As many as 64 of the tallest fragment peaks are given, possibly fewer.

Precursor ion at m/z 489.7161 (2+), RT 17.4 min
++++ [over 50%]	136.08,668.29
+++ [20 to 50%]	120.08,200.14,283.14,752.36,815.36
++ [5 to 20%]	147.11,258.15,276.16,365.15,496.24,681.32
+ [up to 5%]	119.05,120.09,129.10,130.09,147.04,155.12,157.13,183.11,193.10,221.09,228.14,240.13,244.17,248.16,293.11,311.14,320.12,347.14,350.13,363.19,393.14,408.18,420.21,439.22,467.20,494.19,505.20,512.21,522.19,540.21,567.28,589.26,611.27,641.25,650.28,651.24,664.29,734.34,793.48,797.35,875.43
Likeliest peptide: YFGDGYEK, 99%
Mods: none; Monoisotopic mass: 977.4131 Da; Mass error: +4.7 ppm; Source protein: Formylmethanofuran--tetrahydromethanopterin formyltransferase (ftr, Q6LWU5); Observed mass: 977.418 Da; Order not fixed by the main ion series: none
Fragment annotation:
immonium Y	136.08
y6	668.29
a2	283.14
y7	815.36
immonium F	120.08
y4	496.24
y2	276.16
y1	147.11
y2-H2O	258.15
b2	311.14
y1-H2O	129.10
y5	611.27
y3	439.22
y1-NH3	130.09
y7-H2O	797.35
int(GDGY)	393.14
y6-H2O	650.28
a5	512.21
y7^2+	408.18
b5	540.21
int(GY)	221.09
int(FGD)	320.12
int(GYE)	350.13
int(GY-CO)	193.10
int(YE)	293.11
Probably co-isolated: NIANFGDTK [z=2] - b2 228.14, y2 248.16, y3 363.19, y4 420.21, y5 567.28, y6 681.32, y7 752.36

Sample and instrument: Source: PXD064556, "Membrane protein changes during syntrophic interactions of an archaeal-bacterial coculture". The study covers Nitratidesulfovibrio vulgaris str. Hildenborough and Methanococcus maripaludis S2. Sample details: treatment: monoculture; material: whole cells; medium: CCMA medium, anaerobic, 37 °C; time: stationary phase. Digest: trypsin. Data were collected with HCD fragmentation on Orbitrap Exploris 480.